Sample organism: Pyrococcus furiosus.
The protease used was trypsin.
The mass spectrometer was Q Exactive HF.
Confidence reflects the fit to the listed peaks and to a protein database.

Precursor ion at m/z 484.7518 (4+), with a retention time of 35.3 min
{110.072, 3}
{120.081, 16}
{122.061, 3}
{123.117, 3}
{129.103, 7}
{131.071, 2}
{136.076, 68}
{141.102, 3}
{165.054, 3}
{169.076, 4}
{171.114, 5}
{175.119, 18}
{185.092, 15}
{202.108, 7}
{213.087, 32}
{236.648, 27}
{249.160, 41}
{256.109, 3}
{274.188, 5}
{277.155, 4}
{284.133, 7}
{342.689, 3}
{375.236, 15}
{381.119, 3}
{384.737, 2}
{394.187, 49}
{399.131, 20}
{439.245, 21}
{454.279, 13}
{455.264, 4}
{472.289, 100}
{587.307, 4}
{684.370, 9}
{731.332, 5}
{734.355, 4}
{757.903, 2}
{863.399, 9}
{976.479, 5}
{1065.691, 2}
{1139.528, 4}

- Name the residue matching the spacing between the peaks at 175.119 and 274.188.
  The residue mass of valine (V) is 99.068, which matches the gap of 99.069.

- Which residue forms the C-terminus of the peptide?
  Arginine, R.

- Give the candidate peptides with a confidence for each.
  YLGGQTDKFEIPDPTVR [99%]

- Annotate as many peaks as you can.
  175.119 → y1
274.188 → y2
375.236 → y3
472.289 → y4
236.648 → y4++
684.370 → y6
342.689 → y6++
277.155 → b2
454.279 → y4-H2O
455.264 → y4-NH3
249.160 → a2
171.114 → internal LG
185.092 → internal PD-CO
213.087 → internal PD
120.081 → imm. F
136.076 → imm. Y

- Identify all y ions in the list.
  y1, y2, y3, y4 and y6.

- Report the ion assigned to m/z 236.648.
  The ion observed at m/z 236.648 is y4++. It represents the last 4 residues (PTVR), charge 2+.